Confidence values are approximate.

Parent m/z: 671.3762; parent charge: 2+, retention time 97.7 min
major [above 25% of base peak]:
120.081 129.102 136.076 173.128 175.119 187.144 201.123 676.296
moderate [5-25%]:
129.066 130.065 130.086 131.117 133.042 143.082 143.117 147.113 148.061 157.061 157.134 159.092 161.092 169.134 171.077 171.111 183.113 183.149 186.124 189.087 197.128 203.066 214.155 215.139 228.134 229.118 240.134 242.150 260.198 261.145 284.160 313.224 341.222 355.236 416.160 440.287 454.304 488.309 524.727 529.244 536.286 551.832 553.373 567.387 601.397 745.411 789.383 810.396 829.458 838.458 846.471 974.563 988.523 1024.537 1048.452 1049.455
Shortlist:
1) VAGLIVLPTGC[Carbamidomethyl]LE (prob. 90%)
PTMs: carbamidomethylation on C11 | Formula: C60H104N14O18S | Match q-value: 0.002 | Protein: Complement C4B (Chido/Rodgers blood group) (LOC127366977, A0A8C4ES51) | Taxon: Dicentrarchus labrax | Observed mass: 1340.738 Da | Order not fixed by the main ion series: V1-A2, P8-C11
What each peak is: 133.04: immonium C(cam) | 143.12: a2+ | 148.06: y1+ | 171.11: b2+ | 228.13: b3+ | 261.15: y2+ | 313.22: a4+ | 341.22: b4+ | 454.30: b5+ | 553.37: b6+ | 676.30: y6+ | 789.38: y7+

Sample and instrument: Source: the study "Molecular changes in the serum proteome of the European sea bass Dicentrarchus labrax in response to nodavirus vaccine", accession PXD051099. Sample source (organism): Dicentrarchus labrax. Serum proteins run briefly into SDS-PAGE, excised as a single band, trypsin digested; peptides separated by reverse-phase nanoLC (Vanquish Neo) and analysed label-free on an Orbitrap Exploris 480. The sample: material: blood serum. Proteolytic enzyme: trypsin. Data acquired on Orbitrap Exploris 480.